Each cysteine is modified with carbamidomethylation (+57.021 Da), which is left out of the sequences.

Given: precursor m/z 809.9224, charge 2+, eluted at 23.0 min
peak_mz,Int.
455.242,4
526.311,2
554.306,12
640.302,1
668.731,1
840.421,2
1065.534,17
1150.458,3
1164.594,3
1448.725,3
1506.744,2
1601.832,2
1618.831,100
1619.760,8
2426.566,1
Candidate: LGHFVPQTVSNTYR - 0.90
Molecular formula: C73H111N21O21 | Precursor error: +2.4 ppm | Matched intensity: 89% | Stretches of unproven order: L1-G2, H3-F4, P6-Q7, T8-V9, S10-R14
Fragment assignments: 455.242 = b4; 526.311 = a5; 554.306 = b5; 640.302 = y5; 840.421 = y7; 1065.534 = y9; 1164.594 = y10; 1448.725 = y12; 1618.831 = prec

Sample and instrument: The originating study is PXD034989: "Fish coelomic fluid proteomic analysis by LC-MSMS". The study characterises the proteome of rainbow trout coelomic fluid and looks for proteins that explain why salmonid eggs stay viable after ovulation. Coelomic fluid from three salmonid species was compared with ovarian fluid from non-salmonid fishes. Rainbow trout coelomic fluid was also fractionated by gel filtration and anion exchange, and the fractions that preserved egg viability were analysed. The proteins underwent trypsin digestion. Spectrometer: timsTOF Pro.